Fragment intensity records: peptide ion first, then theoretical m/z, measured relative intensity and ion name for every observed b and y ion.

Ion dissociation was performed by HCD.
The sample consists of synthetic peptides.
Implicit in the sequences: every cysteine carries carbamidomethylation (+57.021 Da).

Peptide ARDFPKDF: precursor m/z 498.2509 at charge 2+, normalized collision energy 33
166.086 170 y1
228.146 30 b2
245.624 10 b4²⁺
281.113 190 y2
294.150 40 b5²⁺
343.172 280 b3
358.198 70 b6²⁺
409.208 40 y3
415.711 600 b7²⁺
490.241 1000 b4
506.261 60 y4
587.294 70 b5
653.329 30 y5
715.389 370 b6
830.416 80 b7

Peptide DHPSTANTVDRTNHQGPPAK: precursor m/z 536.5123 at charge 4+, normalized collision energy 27
147.113 70 y1
253.093 730 b2
299.171 20 y6²⁺
315.203 20 y3
350.146 10 b3
367.701 20 y7²⁺
369.200 30 y10³⁺
412.255 30 y4
469.277 120 y5
474.248 30 y13³⁺
512.262 30 y14³⁺
516.238 30 b14³⁺
538.226 20 b5
553.297 20 y10²⁺
558.924 80 b15³⁺
569.624 10 y16³⁺
577.931 60 b16³⁺
597.336 60 y6
598.634 20 y17³⁺
609.263 40 b6
610.282 40 b17³⁺
610.810 120 y11²⁺
630.985 1000 y18³⁺
648.302 20 b12²⁺
660.344 90 y12²⁺
666.312 110 b19³⁺
705.324 50 b13²⁺
710.868 60 y13²⁺
723.306 30 b7
767.890 60 y14²⁺
773.853 40 b14²⁺
803.408 40 y15²⁺
824.353 20 b8
853.932 60 y16²⁺
897.448 100 y17²⁺

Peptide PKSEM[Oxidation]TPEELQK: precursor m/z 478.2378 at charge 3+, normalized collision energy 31
147.113 170 y1
226.155 110 b2
275.171 110 y2
295.136 30 b5²⁺
313.187 10 b3
345.660 40 b6²⁺
372.200 550 y6²⁺
388.255 120 y3
442.230 70 b4
517.298 260 y4
523.229 30 b9²⁺
589.265 60 b5
646.341 290 y5
668.327 40 y11²⁺
690.313 110 b6
743.393 1000 y6
844.441 80 y7
916.408 10 b8
1045.451 40 b9

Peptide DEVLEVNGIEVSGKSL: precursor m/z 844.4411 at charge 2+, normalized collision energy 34
132.102 30 y1
219.134 40 y2
245.077 1000 b2
344.145 550 b3
347.229 70 y3
404.250 90 y4
457.229 110 b4
491.282 190 y5
586.272 90 b5
590.351 100 y6
685.340 10 b6
719.393 80 y7
856.405 20 b8
889.499 50 y9
1003.542 80 y10
1102.610 50 y11
1231.653 40 y12
1344.737 20 y13

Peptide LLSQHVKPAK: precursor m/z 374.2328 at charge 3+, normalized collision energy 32
147.113 540 y1
218.150 220 y2
227.175 110 b2
315.203 1000 y3
340.216 480 y6²⁺
443.298 460 y4
447.761 590 y8²⁺
504.303 230 y9²⁺
542.366 280 y5
679.425 520 y6
807.484 30 y7
894.516 50 y8

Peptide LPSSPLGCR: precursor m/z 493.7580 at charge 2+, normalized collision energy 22
211.144 110 b2
298.176 30 b3
301.658 70 y5²⁺
385.208 80 b4
388.690 30 y7²⁺
392.171 20 y3
437.216 1000 y8²⁺
602.308 200 y5
689.340 70 y6
776.372 250 y7
873.425 60 y8

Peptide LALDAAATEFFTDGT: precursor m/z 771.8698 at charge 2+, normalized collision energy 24
120.066 268 y1
177.087 578 y2
185.128 1000 b2
292.114 253 y3
298.213 338 b3
393.162 901 y4
413.239 676 b4
484.277 549 b5
540.230 648 y5
555.314 972 b6
626.351 761 b7
687.298 676 y6
727.398 310 b8
816.341 282 y7
856.441 563 b9
917.389 408 y8
988.426 211 y9
1003.509 648 b10
1059.463 141 y10
1130.500 70 y11
1150.578 338 b11
1251.626 141 b12
1366.652 99 b13

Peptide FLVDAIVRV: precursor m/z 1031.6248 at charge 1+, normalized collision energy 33
261.160 150 b2
274.187 60 y2
360.228 40 b3
373.256 50 y3
475.255 100 b4
546.292 300 b5
557.377 1000 y5
659.376 150 b6
672.404 30 y6
914.546 120 b8

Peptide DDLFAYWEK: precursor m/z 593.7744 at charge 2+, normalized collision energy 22
147.113 60 y1
231.061 310 b2
276.155 60 y2
344.145 630 b3
422.205 30 y6²⁺
462.235 130 y3
478.747 190 y7²⁺
491.214 150 b4
562.251 110 b5
625.298 310 y4
696.335 920 y5
725.314 30 b6
843.404 1000 y6
911.393 10 b7
956.488 200 y7
1040.436 10 b8

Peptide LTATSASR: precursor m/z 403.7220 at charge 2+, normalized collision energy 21
175.119 10 y1
215.139 410 b2
262.151 10 y2
286.176 10 b3
296.656 20 y6²⁺
333.188 40 y3
347.180 40 y7²⁺
387.224 20 b4
420.220 150 y4
521.268 280 y5
592.305 1000 y6
693.353 290 y7

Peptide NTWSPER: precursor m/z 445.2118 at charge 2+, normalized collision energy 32
175.119 290 y1
216.098 150 b2
304.162 20 y2
401.214 440 y3
488.246 1000 y4
674.326 930 y5
775.373 60 y6

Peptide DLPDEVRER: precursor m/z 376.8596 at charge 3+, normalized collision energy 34
175.119 230 y1
229.118 50 b2
280.169 350 y4²⁺
304.162 60 y2
344.690 610 y5²⁺
402.204 420 y6²⁺
450.730 1000 y7²⁺
559.331 30 y4
688.374 20 y5
803.401 40 y6

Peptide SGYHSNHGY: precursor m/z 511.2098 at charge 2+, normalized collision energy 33
145.061 90 b2
182.081 630 y1
239.103 540 y2
308.124 80 b3
357.651 1000 y6²⁺
376.162 440 y3
392.162 610 b7²⁺
420.673 710 b8²⁺
439.183 350 y7²⁺
445.183 270 b4
467.694 290 y8²⁺
490.204 150 y4
532.215 120 b5
577.237 820 y5
646.258 200 b6
714.295 740 y6
783.317 180 b7
840.338 40 b8
877.359 100 y7